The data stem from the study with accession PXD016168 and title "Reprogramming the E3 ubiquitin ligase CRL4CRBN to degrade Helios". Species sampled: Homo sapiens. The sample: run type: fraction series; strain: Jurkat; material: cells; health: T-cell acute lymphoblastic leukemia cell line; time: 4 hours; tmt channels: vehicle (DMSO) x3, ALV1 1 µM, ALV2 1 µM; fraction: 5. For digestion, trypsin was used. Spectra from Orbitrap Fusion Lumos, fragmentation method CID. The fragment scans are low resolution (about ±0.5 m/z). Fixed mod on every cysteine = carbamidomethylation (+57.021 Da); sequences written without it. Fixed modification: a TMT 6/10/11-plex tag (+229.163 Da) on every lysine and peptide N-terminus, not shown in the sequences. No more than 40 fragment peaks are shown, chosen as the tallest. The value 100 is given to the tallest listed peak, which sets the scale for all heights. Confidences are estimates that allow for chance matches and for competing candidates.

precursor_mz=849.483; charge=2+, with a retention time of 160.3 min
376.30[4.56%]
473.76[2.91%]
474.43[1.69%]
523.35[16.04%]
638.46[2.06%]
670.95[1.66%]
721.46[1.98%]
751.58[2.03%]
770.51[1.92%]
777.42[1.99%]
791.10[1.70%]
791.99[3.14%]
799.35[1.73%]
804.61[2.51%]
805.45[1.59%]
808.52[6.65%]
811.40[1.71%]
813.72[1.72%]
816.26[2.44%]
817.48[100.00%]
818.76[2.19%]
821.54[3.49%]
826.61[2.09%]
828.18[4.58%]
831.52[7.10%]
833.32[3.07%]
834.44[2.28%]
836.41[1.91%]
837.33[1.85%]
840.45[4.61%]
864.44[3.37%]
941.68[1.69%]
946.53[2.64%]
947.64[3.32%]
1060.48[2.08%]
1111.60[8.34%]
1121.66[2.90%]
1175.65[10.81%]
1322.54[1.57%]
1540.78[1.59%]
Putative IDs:
1) TM(ox)VQELLDFK (confident, 99%)
Explained intensity: 67%; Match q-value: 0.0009; Source protein: Cullin-4B (CUL4B, Q13620); Residues: 514-523
Peak assignments: 376.30 = y1, 523.35 = y2, 638.46 = y3, 751.58 = y4, 864.44 = y5, 1121.66 = y7, 834.44 = b5, 947.64 = b6, 1060.48 = b7, 1175.65 = b8, 817.48 = b5-NH3, 840.45 = p-H2O 2+